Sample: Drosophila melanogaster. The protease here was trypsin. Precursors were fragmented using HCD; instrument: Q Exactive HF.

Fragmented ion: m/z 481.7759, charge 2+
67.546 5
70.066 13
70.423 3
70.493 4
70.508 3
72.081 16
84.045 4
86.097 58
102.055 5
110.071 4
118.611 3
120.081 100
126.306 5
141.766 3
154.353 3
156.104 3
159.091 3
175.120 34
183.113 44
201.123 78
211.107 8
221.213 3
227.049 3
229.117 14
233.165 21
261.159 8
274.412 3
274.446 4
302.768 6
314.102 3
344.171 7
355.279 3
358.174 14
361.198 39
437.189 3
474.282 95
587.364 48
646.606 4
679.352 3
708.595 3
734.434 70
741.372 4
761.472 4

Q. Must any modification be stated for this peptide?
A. No.

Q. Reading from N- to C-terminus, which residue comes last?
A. R, arginine.

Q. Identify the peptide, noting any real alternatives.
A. EVFLLWR (confidence 99%)

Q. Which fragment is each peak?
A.
imm V	72.081
imm E-H2O	84.045
imm L/I	86.097
a1	102.055
imm F	120.081
imm W	159.091
y1	175.120
a2	201.123
b2-H2O	211.107
b2	229.117
internal FL-CO	233.165
internal FL	261.159
y2-NH3	344.171
b3-H2O	358.174
y2	361.198
y3	474.282
y4	587.364
y5	734.434